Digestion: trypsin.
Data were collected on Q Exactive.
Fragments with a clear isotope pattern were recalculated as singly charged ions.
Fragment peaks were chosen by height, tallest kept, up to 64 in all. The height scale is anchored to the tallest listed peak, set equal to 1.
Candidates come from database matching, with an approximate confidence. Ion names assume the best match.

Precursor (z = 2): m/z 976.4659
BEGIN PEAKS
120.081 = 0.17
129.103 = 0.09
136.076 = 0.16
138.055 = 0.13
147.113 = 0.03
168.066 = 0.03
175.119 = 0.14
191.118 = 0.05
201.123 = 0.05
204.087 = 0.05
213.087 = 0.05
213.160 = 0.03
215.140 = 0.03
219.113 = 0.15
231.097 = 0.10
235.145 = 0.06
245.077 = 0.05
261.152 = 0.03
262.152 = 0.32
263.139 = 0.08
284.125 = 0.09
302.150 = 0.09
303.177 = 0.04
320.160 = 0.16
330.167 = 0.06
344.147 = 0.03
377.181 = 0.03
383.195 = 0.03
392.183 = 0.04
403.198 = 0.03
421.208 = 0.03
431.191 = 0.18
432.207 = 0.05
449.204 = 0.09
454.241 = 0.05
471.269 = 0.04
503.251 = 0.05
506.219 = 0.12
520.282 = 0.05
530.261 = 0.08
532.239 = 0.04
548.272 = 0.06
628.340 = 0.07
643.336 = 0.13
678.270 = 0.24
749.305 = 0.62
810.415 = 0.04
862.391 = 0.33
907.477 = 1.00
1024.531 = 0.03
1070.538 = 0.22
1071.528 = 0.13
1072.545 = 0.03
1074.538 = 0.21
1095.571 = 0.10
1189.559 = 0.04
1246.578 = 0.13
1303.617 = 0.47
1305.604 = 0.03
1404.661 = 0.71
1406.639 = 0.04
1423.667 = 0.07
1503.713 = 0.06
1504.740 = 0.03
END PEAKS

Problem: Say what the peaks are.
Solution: 175.119 = y1 +R | 262.152 = y2 +S | 377.181 = y3 +D | 506.219 = y4 +E | 678.270 = y6 +GD | 749.305 = y7 +A | 862.391 = y8 +I | 1074.538 = y10 +VL | 1189.559 = y11 +N[Deamidated] | 1303.617 = y13 +GG | 1404.661 = y14 +T | 219.113 = b2 +FA | 320.160 = b3 +T | 449.204 = b4 +E | 548.272 = b5 +V | 302.150 = b3-H2O | 431.191 = b4-H2O | 530.261 = b5-H2O | 191.118 = a2 | 421.208 = a4 | 201.123 = VT internal | 213.087 = TE-H2O internal | 213.160 = VL internal | 231.097 = TE internal | 245.077 = DE internal | 330.167 = TEV internal | 120.081 = imm F

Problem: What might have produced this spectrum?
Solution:
  FATEVTGGN[Deamidated]VLIAGDEDSR, near certain, 99%

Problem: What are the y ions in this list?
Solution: y1, y2, y3, y4, y6, y7, y8, y10, y11, y13 and y14.

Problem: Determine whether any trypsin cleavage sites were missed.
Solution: Missed cleavages: none.

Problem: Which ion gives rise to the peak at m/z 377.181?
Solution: Ion y3 is the peak at m/z 377.181: the last 3 residues (DSR), charge 1+.